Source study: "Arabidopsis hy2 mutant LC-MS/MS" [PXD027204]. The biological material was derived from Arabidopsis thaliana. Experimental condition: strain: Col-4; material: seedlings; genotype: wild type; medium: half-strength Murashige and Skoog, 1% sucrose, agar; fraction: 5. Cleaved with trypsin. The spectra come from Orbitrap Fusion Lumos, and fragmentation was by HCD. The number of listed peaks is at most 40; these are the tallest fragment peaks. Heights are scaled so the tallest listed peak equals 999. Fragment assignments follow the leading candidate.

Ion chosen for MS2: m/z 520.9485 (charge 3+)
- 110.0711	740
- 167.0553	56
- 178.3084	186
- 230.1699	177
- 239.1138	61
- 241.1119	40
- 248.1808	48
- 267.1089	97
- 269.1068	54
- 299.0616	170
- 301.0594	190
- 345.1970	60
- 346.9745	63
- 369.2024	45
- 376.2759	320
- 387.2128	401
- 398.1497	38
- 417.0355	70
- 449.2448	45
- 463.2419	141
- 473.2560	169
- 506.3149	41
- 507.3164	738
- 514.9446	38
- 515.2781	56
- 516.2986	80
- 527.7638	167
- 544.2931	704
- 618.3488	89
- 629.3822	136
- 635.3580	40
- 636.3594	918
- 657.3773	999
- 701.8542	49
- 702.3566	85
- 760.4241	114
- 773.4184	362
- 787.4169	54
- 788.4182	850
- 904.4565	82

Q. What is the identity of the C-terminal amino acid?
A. The residue is lysine (K).

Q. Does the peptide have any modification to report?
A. Yes, namely a TMT 6/10/11-plex tag on the N-terminus and a TMT 6/10/11-plex tag on K9.

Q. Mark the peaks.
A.
110.07 → imm(H)
230.17 → intact tag
239.11 → int(HE-CO)
241.11 → int(MH-CO)
267.11 → int(HE)
269.11 → int(MH)
345.20 → b1
376.28 → y1
387.21 → y4++
398.15 → int(MHE)
463.24 → b6++
473.26 → b2
507.32 → y2
514.94 → prec-H2O+++
515.28 → prec-H2O+++ M+1
516.30 → a3
527.76 → b7++
544.29 → b3
618.35 → y3-H2O
629.38 → a4
636.36 → y3
657.38 → b4
760.42 → a5
773.42 → y4
788.42 → b5
904.46 → y5

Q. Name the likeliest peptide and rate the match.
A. (tmt)-DQALMHEMK(tmt)
P(correct): 0.99

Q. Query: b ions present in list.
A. b1, b2, b3, b4, b5, b6 and b7.

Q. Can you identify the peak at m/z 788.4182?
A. At m/z 788.4182: b5, corresponding to the first 5 residues (DQALM), charge 1+.